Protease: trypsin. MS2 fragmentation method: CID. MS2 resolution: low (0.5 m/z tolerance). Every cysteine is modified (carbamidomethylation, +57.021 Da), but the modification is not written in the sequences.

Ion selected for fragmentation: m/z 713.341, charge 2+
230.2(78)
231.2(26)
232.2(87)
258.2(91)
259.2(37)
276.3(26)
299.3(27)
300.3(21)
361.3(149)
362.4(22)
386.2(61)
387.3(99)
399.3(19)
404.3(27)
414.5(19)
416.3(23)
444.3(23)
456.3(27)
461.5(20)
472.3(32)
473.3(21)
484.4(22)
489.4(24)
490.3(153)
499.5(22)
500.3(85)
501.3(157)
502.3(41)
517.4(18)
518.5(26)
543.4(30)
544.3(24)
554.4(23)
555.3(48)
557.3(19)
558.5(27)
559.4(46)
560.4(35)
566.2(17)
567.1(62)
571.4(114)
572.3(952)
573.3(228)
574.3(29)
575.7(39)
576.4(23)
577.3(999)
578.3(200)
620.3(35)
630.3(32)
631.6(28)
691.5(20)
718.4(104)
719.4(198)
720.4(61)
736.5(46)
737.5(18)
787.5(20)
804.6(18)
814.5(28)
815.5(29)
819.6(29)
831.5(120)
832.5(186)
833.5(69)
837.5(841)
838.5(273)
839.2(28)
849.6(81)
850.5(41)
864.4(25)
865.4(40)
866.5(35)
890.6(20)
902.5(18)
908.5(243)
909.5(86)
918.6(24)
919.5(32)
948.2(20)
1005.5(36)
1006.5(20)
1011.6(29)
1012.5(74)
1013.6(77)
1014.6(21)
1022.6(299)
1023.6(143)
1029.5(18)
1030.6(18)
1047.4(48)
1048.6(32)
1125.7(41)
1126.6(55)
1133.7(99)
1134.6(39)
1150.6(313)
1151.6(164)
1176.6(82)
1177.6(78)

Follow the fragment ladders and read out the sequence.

The precursor's neutral mass is 1424.667 Da, given m/z 713.341 and charge 2+.

We read the y series from the C-terminus, starting from water plus a proton (19.018):
y2 232.2: +213.2 = a gap consistent with G + R, or N + V
y3 361.3: +129.1 = E
y4 490.3: +129.0 = E
y5 577.3: +87.0 = S
y7 837.5: +260.2 = a gap consistent with E + M, or F + L/I, or L/I + M(+15.99), or P + Y
y8 908.5: +71.0 = A
y9 1022.6: +114.1 = N
y10 1150.6: +128.0 = K/Q
From the last y ion to the intact peptide (MH+): 275.1 = a gap consistent with C(+57.02) + D, or F + K/Q, or K/Q + M(+15.99)

b series read N-terminus first; origin at a proton (1.007):
b2 276.3: +275.3 = a gap consistent with C(+57.02) + D, or F + K/Q, or K/Q + M(+15.99)
b3 404.3: +128.0 = K/Q
b4 518.5: +114.2 = N
b6 736.5: +218.0 = a gap consistent with A + F, or A + M(+15.99), or M + S
b7 849.6: +113.1 = L/I

From b 736.5, y 837.5 and the neutral mass: 147.3 = F

These steps get as far as {275.3}(K/Q)NAFLSEE{213.2}, leaving the gaps open. L = Leu or Ile.

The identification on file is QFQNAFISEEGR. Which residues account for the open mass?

- QF: calculated 275.127, observed 275.3
- GR: calculated 213.123, observed 213.2
The whole peptide comes to 1424.668 Da, against 1424.667 measured.

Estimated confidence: firm, 99%
Marked peaks: 232.2 is y2 | 258.2 is b2-18 | 276.3 is b2 | 361.3 is y3 | 362.4 is y3 isotope | 386.2 is b3-18 | 387.3 is b3-17 | 404.3 is b3 | 472.3 is y4-18 | 490.3 is y4 | 500.3 is b4-18 | 501.3 is b4-17 | 502.3 is b4-17 isotope | 518.5 is b4 | 559.4 is y5-18 | 571.4 is b5-18 | 572.3 is b5-17 | 573.3 is b5-17 isotope | 577.3 is y5 | 578.3 is y5 isotope | 718.4 is b6-18 | 719.4 is b6-17 | 720.4 is b6-17 isotope | 736.5 is b6 | 737.5 is b6 isotope | 831.5 is b7-18 | 832.5 is b7-17 | 833.5 is b7-17 isotope | 837.5 is y7 | 838.5 is y7 isotope | 849.6 is b7 | 850.5 is b7 isotope | 908.5 is y8 | 909.5 is y8 isotope | 918.6 is b8-18 | 919.5 is b8-17 | 1005.5 is y9-17 | 1006.5 is y9-17 isotope | 1022.6 is y9 | 1023.6 is y9 isotope | 1150.6 is y10 | 1151.6 is y10 isotope | 1176.6 is b10-18